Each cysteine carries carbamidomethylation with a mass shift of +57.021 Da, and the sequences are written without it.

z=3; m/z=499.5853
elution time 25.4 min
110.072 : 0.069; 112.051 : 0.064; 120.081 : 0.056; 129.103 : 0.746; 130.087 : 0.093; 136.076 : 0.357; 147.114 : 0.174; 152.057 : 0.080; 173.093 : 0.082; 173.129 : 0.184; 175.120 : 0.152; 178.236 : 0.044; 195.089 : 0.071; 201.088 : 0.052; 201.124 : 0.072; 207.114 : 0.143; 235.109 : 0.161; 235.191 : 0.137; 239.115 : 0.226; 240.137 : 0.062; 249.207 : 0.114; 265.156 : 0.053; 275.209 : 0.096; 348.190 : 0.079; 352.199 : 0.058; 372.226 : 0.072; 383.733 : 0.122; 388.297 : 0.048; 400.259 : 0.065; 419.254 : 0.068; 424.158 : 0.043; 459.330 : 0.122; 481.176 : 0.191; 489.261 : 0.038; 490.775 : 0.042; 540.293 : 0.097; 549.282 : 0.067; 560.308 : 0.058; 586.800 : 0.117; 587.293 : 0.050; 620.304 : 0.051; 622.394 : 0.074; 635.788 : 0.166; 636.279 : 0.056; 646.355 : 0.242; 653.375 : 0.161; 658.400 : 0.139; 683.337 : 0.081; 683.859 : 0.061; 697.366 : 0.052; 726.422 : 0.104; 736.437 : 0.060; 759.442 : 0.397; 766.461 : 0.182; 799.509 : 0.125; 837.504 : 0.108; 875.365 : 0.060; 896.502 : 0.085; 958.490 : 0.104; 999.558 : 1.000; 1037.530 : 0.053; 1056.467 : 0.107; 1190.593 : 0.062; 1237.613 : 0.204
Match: MKAEDGENYAIKK (very high, 99%)
PTMs: none
Mass error: -0.0 ppm
Intensity explained: 25%
Species: Mus musculus
Precursor neutral mass: 1495.734 Da
Residues the ladder does not order: M1-K2, A3-E4, D5-E7
Matched peaks: 147.114 = y1 +K, 275.209 = y2 +K, 388.297 = y3 +I, 459.330 = y4 +A, 622.394 = y5 +Y, 736.437 = y6 +N, 1037.530 = y9 +DGE, 1237.613 = y11 +AE, 875.365 = b8, 129.103 = y1-H2O, 130.087 = y1-NH3, 136.076 = Imm-Y

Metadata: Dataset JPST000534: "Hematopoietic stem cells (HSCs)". Source species: Mus musculus. Conditions of this sample: material: hematopoietic stem cells. Protease for the digest: trypsin. Which instrument? Orbitrap Fusion Lumos.